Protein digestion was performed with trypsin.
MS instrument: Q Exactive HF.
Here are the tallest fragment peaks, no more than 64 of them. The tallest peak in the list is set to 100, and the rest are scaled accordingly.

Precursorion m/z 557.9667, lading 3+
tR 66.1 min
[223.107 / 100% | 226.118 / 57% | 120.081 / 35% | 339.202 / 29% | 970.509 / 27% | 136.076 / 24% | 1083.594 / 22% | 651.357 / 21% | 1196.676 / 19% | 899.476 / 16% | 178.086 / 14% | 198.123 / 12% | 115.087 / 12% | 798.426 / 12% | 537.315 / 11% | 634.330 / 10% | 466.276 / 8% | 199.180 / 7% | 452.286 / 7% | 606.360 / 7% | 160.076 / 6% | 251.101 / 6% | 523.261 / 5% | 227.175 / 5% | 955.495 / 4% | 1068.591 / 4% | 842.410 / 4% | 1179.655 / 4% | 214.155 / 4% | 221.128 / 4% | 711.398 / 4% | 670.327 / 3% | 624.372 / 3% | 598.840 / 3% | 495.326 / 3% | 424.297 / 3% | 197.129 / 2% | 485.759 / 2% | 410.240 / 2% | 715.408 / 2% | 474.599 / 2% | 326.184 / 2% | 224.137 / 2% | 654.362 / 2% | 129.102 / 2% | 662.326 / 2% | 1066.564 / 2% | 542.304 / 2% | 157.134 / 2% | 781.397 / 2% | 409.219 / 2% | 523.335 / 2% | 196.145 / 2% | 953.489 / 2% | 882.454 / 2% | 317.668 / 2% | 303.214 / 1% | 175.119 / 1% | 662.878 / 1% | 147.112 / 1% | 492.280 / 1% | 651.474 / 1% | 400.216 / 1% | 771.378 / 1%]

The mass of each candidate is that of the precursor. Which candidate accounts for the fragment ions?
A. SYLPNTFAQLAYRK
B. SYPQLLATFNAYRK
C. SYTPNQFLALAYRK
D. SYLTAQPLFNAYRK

The peptide is SYPQLLATFNAYRK (B).

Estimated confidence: confident
Peak labels: imm F (120.08), y1-H2O (129.10), imm Y (136.08), y1 (147.11), int PQ-CO (198.12), int LL-CO (199.18), a2 (223.11), int PQ (226.12), int LL (227.18), b2 (251.10), y2 (303.21), y5-NH3^2+ (317.67), y5^2+ (326.18), int PQL (339.20), int PQLL (452.29), y3 (466.28), y12^3+ (474.60), y8^2+ (485.76), y4 (537.32), y9^2+ (542.30), y10^2+ (598.84), int PQLLAT (624.37), y5-NH3 (634.33), y5 (651.36), y11-NH3^2+ (654.36), y11^2+ (662.88), y12^2+ (711.40), y6-NH3 (781.40), y6 (798.43), y7-NH3 (882.45), y7 (899.48), y8-NH3 (953.49), y8 (970.51), y9-NH3 (1066.56), y9 (1083.59), y10-NH3 (1179.66), y10 (1196.68)